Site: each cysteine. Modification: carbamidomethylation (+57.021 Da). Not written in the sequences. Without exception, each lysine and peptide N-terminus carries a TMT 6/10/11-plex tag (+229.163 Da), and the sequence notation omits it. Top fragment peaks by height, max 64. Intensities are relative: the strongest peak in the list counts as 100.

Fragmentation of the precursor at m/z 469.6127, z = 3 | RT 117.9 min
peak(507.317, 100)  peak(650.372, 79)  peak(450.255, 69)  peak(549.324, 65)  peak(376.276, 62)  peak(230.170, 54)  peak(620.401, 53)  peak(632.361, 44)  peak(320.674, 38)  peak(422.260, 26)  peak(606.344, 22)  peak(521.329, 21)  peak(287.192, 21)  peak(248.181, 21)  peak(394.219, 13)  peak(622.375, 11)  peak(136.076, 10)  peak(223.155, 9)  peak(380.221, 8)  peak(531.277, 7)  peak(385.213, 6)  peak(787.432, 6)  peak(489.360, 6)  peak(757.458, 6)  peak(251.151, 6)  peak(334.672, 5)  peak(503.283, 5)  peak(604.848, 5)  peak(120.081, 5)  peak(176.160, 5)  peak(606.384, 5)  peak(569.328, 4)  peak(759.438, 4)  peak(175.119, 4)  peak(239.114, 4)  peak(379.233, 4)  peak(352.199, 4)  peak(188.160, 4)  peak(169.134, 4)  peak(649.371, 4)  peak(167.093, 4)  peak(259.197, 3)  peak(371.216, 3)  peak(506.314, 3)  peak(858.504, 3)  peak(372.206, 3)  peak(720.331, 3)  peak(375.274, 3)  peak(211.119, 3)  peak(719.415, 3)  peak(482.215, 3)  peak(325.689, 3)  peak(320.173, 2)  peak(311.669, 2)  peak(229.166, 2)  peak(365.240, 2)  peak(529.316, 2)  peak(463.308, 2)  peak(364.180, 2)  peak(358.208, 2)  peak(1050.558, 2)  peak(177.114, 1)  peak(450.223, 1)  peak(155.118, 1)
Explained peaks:
- y1+ +K, 376.276
- y2+ +M, 507.317
- y3+ +L, 620.401
- y4+ +H, 757.458
- y4++, 379.233
- y5+ +T, 858.504
- b1+ +G, 287.192
- b2+ +Y, 450.255
- b3+ +V, 549.324
- b4+ +T, 650.372
- b5+ +H, 787.432
- b5++, 394.219
- b4-H2O+, 632.361
- b5-H2O++, 385.213
- a1+, 259.197
- a2+, 422.260
- a3+, 521.329
- a4+, 622.375
- a5+, 759.438
- int TH-CO, 211.119
- int HL-CO, 223.155
- int TH, 239.114
- int HL, 251.151
- int THL, 352.199
- Y immonium, 136.076
- cleaved tag, 230.170
Leading candidate: GYVTHLMK (99%)
Modifications: only the fixed ones | Share of listed intensity explained: 77% | Backbone bonds with an ion: 7 of 7 | Organism: Homo sapiens | Order taken from the database: none

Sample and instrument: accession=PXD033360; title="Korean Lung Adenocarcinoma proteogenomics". The biological source of the sample is Homo sapiens. Experimental condition: material: lung tissue; clinical group: never-smoker lung adenocarcinoma without EGFR or ALK alteration; extract: tryptic peptides, high-pH reversed-phase fraction, global proteome; fraction: 22. The enzyme used for digestion was trypsin. Run on Q Exactive, fragmented with HCD.